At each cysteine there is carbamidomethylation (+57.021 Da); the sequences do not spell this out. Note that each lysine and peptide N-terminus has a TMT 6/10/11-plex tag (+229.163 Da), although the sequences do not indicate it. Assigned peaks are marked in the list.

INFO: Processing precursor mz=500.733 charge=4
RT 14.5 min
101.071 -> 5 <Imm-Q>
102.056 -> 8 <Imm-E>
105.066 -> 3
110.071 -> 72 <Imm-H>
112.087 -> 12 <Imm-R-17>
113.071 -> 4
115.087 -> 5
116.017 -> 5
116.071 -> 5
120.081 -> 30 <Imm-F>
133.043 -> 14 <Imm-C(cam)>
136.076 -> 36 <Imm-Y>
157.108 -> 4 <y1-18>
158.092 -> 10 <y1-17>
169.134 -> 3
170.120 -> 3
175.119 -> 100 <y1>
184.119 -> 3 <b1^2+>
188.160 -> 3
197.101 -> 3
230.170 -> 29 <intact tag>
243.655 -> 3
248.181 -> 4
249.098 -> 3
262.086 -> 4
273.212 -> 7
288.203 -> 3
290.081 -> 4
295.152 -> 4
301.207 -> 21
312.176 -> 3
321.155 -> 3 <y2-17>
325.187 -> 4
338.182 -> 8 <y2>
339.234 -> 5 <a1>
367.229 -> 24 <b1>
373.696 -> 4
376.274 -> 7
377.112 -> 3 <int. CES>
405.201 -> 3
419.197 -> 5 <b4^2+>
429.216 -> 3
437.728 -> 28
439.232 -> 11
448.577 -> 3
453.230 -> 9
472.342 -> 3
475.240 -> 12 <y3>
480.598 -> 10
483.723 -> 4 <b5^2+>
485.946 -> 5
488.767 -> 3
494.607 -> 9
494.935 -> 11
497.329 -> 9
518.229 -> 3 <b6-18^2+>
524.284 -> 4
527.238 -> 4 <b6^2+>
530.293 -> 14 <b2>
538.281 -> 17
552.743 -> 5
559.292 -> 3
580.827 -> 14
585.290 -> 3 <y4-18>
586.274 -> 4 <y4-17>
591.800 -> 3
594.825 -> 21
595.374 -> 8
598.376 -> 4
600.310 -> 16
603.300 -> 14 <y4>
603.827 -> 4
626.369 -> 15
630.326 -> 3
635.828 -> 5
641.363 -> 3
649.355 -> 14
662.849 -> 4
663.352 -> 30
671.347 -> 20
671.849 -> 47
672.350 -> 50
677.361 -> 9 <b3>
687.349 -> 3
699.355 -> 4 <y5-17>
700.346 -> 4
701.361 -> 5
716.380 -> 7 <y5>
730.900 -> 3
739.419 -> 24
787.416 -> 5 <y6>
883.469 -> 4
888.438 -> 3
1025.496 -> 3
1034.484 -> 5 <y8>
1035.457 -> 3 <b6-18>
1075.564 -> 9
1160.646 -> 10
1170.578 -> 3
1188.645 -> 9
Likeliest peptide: HYFCESCALQHYR (near certain, 99%)
Matched intensity: 44%; Backbone bonds with an ion: 12 of 12; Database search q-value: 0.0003

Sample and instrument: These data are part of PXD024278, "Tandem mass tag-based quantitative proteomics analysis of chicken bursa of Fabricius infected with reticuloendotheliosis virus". This sample is of Gallus gallus origin. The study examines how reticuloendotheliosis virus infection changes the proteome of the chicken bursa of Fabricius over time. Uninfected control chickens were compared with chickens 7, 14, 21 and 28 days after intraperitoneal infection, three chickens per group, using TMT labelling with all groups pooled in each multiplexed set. Recorded for this sample: strain: specific-pathogen-free chicken; material: bursa of Fabricius; fraction: 5. The protease used was trypsin. MS2 spectra: HCD, acquired on Q Exactive Plus.